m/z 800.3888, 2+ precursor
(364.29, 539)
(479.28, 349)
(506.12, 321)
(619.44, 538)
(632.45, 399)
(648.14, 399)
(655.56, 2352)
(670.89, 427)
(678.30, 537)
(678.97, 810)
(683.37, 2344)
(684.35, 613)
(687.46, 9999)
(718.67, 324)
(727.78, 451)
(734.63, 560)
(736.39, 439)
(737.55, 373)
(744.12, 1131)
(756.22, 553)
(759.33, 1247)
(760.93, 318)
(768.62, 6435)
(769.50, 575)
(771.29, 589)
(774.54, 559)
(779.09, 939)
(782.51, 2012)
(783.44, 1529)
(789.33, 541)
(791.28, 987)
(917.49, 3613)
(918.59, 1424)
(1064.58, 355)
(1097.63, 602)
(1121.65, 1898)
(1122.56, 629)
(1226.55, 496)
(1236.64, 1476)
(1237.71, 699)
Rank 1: LLHDGM(+15.99)PSTEENLK
Posterior probability: 99%
Modified residues: oxidation on M6
Formula: C67H110N18O25S
Calculated mass: 1598.7610 Da
Precursor mass error: +1.3 ppm
Intensity explained: 56%
Backbone bonds with an ion: 10 of 13
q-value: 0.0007
Protein: NADH peroxidase (rbr1_1, A0A9X8RHB1)
Residues: 62-75
Species: Clostridioides difficile
Measured neutral mass: 1598.763 Da
Ions assigned: 687.46 = y12++ | 917.49 = y8 | 683.37 = b6 | 1121.65 = y10 | 1236.64 = y11 | 918.59 = y8 13C | 744.12 = y13++ | 791.28 = p-H2O++ | 1237.71 = y11 13C | 1122.56 = y10 13C | 684.35 = b6 13C | 1097.63 = b10 | 364.29 = b3 | 1226.55 = b11 | 670.89 = b12++ | 632.45 = y5 | 1064.58 = y9 | 479.28 = b4

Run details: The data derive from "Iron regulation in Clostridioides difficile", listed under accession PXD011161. Species sampled: Clostridioides difficile 050-P50-2011. Cells lysed by sonication in urea/thiourea/CHAPS buffer, acetone precipitation, SDS-PAGE with lanes cut into 10 slices, in-gel trypsin digestion; nanoLC (self-packed C18, 80 min acetic acid/acetonitrile gradient) on an Orbitrap Elite. Recorded for this sample: material: cells (cytoplasmic proteome); genotype: wild type; treatment: low iron; dose: 0.2 µM iron; time: exponential growth phase; medium: Clostridium difficile minimal medium (CDMM). Digested with trypsin. Fragmentation was carried out by CID, with LTQ Orbitrap Elite as the instrument. Expect fragment mass errors of up to 0.5 m/z.